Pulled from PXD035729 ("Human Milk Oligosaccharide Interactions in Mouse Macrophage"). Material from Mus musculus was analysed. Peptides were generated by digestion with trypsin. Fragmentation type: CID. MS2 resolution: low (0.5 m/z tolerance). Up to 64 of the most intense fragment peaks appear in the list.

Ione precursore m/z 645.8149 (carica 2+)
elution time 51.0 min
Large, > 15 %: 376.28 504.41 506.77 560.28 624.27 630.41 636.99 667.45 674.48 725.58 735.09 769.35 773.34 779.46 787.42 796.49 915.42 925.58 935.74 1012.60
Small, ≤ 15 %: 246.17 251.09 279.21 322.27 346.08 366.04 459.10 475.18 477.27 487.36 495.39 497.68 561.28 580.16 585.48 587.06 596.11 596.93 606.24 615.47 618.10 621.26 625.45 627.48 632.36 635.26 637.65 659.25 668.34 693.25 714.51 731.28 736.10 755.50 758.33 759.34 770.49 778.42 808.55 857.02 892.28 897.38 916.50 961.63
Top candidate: MFSEEYQK(+229.16) (99%)
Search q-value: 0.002 | Protein match: Beta-glucuronidase (Gusb, P12265) | Residues: 552-559 | Species: Mus musculus | Observed mass: 1289.615 Da | Order taken from the database: M1-F2
Peak assignments: 376.28 y1+, 504.41 y2+, 667.45 y3+, 796.49 y4+, 925.58 y5+, 1012.60 y6+, 506.77 y6++, 279.21 b2+, 495.39 b4+, 624.27 b5+, 787.42 b6+, 915.42 b7+, 487.36 y2-NH3+, 779.46 y4-NH3+, 477.27 b4-H2O+, 606.24 b5-H2O+, 769.35 b6-H2O+, 897.38 b7-H2O+, 251.09 a2+, 636.99 prec-H2O++, 625.45 b5+ isotope, 668.34 y3+ isotope, 770.49 b6-H2O+ isotope, 916.50 b7+ isotope